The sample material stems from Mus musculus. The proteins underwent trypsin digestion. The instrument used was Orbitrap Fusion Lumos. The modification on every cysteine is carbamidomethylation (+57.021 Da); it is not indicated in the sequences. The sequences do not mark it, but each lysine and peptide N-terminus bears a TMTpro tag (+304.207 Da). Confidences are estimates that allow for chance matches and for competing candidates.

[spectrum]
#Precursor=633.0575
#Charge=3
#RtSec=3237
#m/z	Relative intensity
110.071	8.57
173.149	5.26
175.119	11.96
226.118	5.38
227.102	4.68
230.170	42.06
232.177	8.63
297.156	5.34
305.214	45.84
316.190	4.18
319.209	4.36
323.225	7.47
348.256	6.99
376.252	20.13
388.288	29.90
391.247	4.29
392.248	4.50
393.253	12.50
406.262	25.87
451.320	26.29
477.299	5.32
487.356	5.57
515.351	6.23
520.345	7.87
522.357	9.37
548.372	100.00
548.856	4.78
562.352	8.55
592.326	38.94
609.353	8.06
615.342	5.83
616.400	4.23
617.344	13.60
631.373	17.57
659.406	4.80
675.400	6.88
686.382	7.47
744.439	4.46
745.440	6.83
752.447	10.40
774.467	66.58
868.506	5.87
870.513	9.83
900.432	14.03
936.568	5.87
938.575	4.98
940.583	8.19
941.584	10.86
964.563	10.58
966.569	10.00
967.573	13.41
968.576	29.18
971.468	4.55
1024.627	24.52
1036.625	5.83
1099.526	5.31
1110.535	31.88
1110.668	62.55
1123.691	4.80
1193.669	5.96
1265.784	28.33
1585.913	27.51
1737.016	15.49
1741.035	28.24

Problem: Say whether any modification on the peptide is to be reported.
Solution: No, none to report.

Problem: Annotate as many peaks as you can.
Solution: y1 +K (451.32); y2 +P (548.37); y4 +PE (774.47); b1 +A (376.25); b2 +T (477.30); b3 +D (592.33); b4 +K (1024.63); b5 +V (1123.69); b5^2 (562.35); b7^2 +PE (675.40); y3-18 (659.41); y8-18^2 (752.45); a1 (348.26); tag ion (305.21)

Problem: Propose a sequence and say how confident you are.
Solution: {"ATDKVPEPK": "99%"}

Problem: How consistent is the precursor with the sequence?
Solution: Error in ppm: +0.2 (calculated m/z 633.0573).

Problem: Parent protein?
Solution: Protein PRRC2C (Prrc2c, Q3TLH4), residues 2028 to 2036.